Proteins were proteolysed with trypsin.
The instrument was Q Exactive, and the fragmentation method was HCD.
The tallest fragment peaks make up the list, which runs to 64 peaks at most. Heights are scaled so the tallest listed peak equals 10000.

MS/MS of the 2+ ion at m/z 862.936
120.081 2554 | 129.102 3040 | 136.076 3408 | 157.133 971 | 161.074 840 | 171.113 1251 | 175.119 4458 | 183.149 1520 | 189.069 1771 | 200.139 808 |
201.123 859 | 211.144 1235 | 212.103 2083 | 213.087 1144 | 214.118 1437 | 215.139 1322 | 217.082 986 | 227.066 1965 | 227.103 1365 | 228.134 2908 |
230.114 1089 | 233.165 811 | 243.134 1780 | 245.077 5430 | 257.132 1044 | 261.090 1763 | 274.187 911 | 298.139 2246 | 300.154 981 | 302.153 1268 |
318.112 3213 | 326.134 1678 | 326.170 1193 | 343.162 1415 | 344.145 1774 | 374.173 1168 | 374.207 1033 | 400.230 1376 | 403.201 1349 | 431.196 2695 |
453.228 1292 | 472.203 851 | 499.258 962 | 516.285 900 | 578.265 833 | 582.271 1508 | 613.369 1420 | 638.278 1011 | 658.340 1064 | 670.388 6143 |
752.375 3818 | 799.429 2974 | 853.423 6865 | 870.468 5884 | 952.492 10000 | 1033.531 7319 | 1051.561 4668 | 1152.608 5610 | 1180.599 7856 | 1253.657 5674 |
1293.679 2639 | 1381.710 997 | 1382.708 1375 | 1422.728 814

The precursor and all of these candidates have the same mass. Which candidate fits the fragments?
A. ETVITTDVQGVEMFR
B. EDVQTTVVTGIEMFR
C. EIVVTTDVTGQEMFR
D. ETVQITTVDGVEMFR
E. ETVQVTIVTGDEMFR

B
Tally of matched b and y ions: 3 for A, 13 for B, 4 for C, 3 for D and 4 for E.

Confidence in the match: 0.99
Explained peaks: y1 (175.119), y3 (453.228), y4 (582.271), y6 (752.375), y7 (853.423), y8 (952.492), y9 (1051.561), y10 (1152.608), y11 (1253.657), y12 (1381.710), b2 (245.077), b3 (344.145), b4 (472.203), b2-H2O (227.066), b3-H2O (326.134), a2 (217.082), VQ-CO internal (200.139), TV internal (201.123), QT-H2O internal (212.103), IE-CO internal (215.139), VQ internal (228.134), QT internal (230.114), IE internal (243.134), EM internal (261.090), GIE internal (300.154), DVQ internal (343.162), IEM internal (374.173), imm F (120.081), y12 isotope (1382.708)
Probably co-isolated: IGMELFYAEGPEIVR (2+, m/z 862.44): b2 (171.113), y2 (274.187), b3 (302.153), b4 (431.196), y5 (613.369), y6 (670.388), y7 (799.429), y8 (870.468), y9 (1033.531), y10 (1180.599), y11 (1293.679), y12 (1422.728)